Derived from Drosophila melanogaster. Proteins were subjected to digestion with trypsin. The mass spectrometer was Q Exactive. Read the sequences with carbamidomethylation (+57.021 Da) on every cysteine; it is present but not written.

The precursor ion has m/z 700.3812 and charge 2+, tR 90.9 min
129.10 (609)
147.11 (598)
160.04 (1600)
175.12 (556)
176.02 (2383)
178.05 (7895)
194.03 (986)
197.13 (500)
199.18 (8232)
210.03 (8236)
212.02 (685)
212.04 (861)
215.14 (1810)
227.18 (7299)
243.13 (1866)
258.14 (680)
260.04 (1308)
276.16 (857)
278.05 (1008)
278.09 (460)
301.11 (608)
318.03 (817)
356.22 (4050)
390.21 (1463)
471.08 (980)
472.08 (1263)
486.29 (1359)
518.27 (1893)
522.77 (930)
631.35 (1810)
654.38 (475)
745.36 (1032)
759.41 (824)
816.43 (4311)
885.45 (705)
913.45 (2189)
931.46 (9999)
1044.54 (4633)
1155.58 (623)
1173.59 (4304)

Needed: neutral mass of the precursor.
The value is 1398.748 Da, the product of (m/z − 1.00728) and 2.

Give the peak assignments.
175.12: y1 +R, 390.21: y3 +NT, 518.27: y4 +Q, 631.35: y5 +L, 759.41: y6 +Q, 816.43: y7 +G, 931.46: y8 +N(+0.98), 1044.54: y9 +L, 522.77: y9 2+, 1173.59: y10 +E, 227.18: b2 +LL, 356.22: b3 +E, 913.45: y8-H2O, 1155.58: y10-H2O, 199.18: a2, 215.14: internal LE-CO, 243.13: internal LE, 301.11: internal N(+0.98)GQ

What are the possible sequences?
LLELN(+0.98)GQLQNTR (confidence 99%)

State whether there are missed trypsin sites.
No site was missed.